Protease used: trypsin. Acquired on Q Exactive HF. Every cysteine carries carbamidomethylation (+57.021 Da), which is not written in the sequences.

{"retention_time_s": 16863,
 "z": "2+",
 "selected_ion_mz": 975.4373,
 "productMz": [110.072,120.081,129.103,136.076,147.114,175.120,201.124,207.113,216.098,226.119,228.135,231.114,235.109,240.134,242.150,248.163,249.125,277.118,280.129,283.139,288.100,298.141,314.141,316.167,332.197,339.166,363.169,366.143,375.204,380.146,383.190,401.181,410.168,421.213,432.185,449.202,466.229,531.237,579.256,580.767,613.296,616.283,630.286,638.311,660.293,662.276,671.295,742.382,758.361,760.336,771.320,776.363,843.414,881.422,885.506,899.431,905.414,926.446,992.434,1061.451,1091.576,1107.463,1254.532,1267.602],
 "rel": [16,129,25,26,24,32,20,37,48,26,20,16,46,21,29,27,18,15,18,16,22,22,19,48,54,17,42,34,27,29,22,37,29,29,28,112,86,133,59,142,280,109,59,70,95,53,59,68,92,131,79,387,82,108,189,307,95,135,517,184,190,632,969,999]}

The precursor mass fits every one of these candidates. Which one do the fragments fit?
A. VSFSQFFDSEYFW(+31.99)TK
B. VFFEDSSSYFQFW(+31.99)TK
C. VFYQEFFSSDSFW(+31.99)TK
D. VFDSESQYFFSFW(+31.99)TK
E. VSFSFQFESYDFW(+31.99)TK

Answer: A, VSFSQFFDSEYFW(+31.99)TK. Compare the matched b and y ions: 11 for A, 4 for B, 4 for C, 5 for D and 8 for E.

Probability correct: 90%
Ions assigned: 147.114 y1, 248.163 y2, 466.229 y3, 613.296 y4, 776.363 y5, 905.414 y6, 992.434 y7, 1107.463 y8, 1254.532 y9, 421.213 b4, 843.414 b7, 129.103 y1-H2O, 449.202 y3-NH3, 758.361 y5-H2O, 316.167 b3-H2O, 207.113 int. SF-CO, 216.098 int. SQ, 235.109 int. SF, 363.169 int. FSQ, 366.143 int. FW(+31.99), 380.146 int. SEY, 120.081 F immonium, 136.076 Y immonium